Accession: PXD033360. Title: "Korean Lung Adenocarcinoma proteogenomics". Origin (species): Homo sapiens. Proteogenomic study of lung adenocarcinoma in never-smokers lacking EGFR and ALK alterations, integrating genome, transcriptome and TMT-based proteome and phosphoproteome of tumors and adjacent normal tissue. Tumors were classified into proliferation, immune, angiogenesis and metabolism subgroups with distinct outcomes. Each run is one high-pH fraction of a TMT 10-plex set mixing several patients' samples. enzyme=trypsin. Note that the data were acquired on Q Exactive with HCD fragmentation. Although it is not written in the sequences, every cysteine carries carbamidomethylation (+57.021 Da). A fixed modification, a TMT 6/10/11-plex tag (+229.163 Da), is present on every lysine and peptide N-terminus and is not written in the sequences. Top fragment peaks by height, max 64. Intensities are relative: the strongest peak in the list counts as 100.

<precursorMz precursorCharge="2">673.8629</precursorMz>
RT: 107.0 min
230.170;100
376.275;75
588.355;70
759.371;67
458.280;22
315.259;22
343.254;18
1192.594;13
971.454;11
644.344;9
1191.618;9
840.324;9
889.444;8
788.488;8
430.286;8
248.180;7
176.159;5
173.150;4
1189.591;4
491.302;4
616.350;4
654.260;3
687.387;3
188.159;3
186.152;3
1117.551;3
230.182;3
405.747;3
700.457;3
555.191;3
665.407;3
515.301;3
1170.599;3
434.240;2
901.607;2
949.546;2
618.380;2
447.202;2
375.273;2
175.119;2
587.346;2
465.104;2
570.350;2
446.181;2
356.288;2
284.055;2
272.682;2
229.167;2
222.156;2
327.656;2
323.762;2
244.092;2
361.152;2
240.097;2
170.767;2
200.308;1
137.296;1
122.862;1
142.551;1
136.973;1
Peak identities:
whole tag	230.170
a1	315.259
b1	343.254
y1	376.275
a2	430.286
b2	458.280
y2	491.302
b3	515.301
y3	588.355
a4	616.350
b4	644.344
b5	759.371
y6	889.444
b7	971.454
Putative IDs:
- IDGEDPDK 99%
Modifications: only the fixed ones | Chemical formula: C52[13C]8H97N11[15N]2O21 | Monoisotopic mass: 1345.7131 Da | Mass error: -1.4 ppm | Organism: Homo sapiens | Order not fixed by the main ion series: none